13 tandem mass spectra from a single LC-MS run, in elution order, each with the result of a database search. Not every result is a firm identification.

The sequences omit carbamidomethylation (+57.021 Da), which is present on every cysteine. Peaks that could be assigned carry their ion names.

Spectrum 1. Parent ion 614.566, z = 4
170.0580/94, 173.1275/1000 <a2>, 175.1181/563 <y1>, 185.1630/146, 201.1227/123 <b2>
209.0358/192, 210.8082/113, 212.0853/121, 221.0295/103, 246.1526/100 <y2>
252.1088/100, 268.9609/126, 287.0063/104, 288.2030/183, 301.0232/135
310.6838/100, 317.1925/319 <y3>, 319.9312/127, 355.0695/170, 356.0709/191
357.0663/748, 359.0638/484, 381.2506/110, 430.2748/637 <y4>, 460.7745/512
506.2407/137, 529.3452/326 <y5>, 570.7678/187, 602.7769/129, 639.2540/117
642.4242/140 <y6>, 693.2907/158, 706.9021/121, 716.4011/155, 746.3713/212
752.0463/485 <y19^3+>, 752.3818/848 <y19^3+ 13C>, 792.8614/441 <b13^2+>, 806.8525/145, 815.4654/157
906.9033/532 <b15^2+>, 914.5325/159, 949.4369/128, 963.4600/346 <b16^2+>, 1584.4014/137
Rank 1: TVEDELPRREDEDVELVIAAR isolated at M+1
Estimated probability: 90%

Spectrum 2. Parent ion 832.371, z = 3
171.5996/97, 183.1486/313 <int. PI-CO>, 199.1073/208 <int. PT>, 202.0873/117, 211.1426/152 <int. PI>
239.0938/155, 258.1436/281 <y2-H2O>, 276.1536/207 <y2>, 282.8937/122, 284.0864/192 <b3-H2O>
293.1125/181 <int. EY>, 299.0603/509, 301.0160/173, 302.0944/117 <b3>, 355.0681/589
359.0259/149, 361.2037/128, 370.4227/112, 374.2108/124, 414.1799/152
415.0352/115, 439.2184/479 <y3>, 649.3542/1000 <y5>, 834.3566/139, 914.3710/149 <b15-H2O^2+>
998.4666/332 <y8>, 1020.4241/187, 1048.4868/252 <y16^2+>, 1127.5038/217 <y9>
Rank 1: EGDPTYYKEFHEYADPIYEK isolated at M+1
Estimated probability: 90%

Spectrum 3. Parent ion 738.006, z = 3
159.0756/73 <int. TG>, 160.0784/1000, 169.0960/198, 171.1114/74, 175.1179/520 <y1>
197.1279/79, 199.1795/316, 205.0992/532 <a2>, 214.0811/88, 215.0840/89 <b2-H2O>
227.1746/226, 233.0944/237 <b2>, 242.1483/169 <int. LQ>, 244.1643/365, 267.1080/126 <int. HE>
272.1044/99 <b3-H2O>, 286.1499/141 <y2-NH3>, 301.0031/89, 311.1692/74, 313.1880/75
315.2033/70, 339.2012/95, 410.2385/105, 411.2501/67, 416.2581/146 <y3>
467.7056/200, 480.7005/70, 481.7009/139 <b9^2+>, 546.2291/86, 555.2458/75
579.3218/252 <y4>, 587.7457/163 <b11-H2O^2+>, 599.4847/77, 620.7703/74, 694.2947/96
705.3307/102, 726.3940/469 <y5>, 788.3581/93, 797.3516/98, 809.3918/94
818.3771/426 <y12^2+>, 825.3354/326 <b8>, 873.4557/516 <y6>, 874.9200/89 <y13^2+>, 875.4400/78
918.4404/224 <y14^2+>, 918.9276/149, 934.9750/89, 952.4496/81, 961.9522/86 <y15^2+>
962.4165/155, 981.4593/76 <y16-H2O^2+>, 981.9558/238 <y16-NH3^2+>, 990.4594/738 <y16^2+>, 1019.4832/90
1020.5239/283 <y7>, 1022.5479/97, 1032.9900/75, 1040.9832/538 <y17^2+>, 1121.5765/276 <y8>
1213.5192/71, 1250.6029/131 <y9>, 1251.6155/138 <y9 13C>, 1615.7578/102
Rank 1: MTGSSLPEHETFFFYLQR plus a sodium ion in place of a proton (+21.982 Da), site not determined
Estimated probability: 90%

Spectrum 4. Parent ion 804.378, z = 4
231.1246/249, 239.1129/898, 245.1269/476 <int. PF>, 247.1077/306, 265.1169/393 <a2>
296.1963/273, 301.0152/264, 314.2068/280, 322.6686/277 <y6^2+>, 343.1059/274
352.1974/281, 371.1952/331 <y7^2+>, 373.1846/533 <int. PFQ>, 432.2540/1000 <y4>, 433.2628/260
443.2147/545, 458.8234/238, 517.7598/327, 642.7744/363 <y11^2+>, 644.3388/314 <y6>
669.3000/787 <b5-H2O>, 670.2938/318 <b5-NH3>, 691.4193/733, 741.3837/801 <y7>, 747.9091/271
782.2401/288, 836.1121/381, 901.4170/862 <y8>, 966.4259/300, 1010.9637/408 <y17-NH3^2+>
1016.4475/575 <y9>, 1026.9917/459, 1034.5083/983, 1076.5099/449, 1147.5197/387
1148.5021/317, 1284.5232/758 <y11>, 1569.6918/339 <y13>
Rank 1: EYEKHPFPFQQLVWVHMDCPPDGSLR isolated at M+2
Estimated probability: 80%

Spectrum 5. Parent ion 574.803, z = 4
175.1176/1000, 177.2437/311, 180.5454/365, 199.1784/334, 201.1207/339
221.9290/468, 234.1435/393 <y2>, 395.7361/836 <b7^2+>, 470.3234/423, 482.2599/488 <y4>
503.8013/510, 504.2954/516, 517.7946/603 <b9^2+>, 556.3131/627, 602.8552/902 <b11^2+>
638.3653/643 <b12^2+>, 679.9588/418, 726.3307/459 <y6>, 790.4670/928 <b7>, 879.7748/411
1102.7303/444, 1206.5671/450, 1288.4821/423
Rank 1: LRVNGLHPFIGAFFDEFTSK isolated at M+1
Estimated probability: 90%

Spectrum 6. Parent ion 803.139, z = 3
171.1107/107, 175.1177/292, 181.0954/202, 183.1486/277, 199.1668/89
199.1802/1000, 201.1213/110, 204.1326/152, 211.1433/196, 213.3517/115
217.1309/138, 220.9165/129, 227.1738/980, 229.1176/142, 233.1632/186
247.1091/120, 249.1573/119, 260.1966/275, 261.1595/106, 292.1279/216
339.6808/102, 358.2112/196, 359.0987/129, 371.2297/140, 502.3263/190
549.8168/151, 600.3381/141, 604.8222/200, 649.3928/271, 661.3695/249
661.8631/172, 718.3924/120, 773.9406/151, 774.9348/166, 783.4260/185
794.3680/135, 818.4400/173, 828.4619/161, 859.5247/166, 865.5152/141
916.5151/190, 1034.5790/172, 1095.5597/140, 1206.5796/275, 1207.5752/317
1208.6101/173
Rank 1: none found

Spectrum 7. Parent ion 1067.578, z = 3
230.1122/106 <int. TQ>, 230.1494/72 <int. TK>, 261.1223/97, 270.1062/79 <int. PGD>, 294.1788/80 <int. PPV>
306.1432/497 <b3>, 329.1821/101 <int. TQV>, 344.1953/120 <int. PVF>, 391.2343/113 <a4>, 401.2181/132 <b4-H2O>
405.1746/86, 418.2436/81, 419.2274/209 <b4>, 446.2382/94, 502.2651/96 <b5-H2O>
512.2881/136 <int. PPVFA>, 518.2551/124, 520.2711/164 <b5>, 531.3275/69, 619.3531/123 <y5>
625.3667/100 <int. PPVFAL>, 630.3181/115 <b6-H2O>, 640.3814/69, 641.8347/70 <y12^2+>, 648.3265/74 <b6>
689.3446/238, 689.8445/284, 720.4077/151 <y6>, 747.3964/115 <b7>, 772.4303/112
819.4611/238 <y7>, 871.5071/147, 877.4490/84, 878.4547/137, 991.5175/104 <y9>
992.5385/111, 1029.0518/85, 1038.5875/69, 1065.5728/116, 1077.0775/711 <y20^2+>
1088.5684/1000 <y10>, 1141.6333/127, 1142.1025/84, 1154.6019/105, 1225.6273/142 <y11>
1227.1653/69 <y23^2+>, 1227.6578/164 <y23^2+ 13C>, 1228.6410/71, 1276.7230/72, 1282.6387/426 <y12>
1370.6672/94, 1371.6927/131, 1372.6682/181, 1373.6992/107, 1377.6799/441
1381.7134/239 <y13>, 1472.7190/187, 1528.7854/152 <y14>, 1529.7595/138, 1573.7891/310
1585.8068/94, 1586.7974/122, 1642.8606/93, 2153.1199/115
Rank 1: SAFITQVATKPPVFALFVGHPGDVTPAYLR isolated at M+1
Estimated probability: 99%

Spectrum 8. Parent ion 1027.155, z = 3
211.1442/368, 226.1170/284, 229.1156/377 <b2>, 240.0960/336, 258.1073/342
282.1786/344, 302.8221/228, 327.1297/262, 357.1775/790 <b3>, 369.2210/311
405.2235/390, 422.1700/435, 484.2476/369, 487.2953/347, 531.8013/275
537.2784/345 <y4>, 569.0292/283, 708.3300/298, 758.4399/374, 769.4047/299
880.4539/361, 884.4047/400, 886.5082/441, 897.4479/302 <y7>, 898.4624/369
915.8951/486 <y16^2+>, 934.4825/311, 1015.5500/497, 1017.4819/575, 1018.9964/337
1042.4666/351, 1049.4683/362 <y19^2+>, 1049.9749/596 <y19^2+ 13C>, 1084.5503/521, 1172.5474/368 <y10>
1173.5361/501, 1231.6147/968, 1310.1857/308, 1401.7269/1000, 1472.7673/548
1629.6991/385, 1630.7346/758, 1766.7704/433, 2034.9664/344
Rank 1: VEQYFLSIPAVHSTDAM(+15.99)SGMNFVFNTR isolated at M+2
Estimated probability: 90%

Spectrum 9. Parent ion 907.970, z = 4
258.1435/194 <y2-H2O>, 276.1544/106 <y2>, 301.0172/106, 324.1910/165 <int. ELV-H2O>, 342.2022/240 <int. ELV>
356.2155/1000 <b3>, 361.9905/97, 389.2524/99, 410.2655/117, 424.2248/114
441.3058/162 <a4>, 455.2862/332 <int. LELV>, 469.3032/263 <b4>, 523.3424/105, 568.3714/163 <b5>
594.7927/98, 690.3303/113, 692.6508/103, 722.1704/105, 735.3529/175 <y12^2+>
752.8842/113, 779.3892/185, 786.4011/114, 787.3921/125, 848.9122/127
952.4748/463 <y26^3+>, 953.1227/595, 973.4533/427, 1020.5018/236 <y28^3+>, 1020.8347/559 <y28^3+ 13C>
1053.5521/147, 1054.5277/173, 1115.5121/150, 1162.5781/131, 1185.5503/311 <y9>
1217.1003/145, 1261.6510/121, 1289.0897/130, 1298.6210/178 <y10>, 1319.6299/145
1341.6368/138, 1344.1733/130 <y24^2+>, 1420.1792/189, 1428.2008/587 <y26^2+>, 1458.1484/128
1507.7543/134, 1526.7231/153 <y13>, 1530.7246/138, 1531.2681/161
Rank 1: LLELVGFPAIIRPSFTMGGTGGNIAYNREEFEK isolated at M+2
Estimated probability: 90%

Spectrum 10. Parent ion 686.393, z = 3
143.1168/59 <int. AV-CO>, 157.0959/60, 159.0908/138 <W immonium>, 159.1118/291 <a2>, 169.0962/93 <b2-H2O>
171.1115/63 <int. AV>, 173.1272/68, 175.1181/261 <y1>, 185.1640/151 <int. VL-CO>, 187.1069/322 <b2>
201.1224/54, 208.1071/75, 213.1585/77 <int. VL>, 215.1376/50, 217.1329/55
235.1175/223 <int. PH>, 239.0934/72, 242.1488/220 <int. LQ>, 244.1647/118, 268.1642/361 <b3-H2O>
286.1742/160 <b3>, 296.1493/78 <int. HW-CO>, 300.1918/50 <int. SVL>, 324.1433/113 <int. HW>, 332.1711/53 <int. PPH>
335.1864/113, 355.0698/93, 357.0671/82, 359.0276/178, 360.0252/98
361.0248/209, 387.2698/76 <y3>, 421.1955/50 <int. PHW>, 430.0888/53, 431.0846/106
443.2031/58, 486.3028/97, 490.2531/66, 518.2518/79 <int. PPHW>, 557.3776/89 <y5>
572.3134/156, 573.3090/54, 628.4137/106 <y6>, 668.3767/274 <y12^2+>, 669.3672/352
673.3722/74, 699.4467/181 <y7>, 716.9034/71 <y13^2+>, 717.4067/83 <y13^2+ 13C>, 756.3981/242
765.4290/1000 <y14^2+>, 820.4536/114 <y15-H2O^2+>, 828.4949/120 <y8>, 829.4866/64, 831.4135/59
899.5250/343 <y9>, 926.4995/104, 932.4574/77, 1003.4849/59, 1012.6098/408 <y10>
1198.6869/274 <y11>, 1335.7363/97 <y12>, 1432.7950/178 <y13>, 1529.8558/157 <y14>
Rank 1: VSVLQPPHWLAEAAAVIVR isolated at M+1
Estimated probability: 99%

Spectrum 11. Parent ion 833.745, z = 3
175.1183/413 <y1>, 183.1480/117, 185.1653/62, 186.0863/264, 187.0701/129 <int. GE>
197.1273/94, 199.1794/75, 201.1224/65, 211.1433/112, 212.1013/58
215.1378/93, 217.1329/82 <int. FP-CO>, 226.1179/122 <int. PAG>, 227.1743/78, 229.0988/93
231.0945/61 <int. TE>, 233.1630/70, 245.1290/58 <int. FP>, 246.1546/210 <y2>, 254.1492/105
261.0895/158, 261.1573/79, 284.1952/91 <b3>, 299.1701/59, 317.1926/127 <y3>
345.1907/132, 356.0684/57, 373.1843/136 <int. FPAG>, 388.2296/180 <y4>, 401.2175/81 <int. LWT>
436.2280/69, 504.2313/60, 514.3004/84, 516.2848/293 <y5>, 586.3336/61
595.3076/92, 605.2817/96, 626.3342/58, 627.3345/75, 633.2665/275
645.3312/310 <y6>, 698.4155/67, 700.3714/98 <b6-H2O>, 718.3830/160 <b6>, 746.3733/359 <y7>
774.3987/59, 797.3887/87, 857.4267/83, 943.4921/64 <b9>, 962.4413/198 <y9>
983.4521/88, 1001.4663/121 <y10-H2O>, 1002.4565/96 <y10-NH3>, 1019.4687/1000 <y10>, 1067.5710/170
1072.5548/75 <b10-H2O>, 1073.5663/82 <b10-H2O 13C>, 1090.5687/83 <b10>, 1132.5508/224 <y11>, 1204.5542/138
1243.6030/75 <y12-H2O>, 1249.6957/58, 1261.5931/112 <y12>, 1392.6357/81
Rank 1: LGLWTFPAGFM(+15.99)EIGESTEQAAAR isolated at M+1
Estimated probability: 90%

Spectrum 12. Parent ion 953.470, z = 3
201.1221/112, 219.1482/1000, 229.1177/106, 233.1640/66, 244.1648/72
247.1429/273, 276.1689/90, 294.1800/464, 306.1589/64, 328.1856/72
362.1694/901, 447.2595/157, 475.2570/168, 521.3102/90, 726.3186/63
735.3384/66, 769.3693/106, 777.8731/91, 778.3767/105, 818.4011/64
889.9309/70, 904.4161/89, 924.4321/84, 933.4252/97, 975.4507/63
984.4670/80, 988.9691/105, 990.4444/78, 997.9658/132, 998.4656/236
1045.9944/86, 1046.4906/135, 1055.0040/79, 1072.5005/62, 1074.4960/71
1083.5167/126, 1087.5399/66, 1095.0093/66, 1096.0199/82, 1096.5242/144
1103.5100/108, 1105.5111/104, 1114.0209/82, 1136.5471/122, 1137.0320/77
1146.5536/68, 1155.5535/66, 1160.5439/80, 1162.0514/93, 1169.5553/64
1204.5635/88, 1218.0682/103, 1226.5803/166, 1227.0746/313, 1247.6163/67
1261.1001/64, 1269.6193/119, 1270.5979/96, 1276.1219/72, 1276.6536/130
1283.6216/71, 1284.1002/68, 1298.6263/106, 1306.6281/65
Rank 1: unidentified

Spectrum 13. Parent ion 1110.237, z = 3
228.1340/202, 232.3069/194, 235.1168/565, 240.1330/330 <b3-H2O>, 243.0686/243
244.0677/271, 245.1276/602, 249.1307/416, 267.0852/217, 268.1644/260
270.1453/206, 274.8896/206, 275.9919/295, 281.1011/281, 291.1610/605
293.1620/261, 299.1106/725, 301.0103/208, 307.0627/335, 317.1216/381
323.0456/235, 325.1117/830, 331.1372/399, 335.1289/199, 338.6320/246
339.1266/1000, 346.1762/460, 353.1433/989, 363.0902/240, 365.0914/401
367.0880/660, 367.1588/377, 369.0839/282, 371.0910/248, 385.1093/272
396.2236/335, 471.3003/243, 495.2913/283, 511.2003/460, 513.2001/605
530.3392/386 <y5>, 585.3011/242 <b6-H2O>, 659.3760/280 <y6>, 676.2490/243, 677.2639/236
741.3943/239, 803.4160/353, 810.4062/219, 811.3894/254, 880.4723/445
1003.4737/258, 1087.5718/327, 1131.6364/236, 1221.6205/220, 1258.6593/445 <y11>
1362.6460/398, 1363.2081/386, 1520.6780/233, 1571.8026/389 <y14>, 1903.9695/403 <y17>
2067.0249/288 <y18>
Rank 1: GTVPFTPAVQVYYAFNEALDELLEEGVAKR isolated at M+2
Estimated probability: 60%

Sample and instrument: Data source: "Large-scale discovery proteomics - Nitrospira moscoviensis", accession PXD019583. In terms of species, the sample is from Nitrospira moscoviensis. The sample: run type: fraction series; strain: M-1; genome: NZ_CP011801.1; material: cells; medium: NOB mineral salts medium with nitrite; setting: membrane bioreactor, steady state; extract: soluble protein fraction, high pH reversed-phase fractionated; fraction: high pH fraction 8. Proteolysis: trypsin. Source instrument: Q Exactive.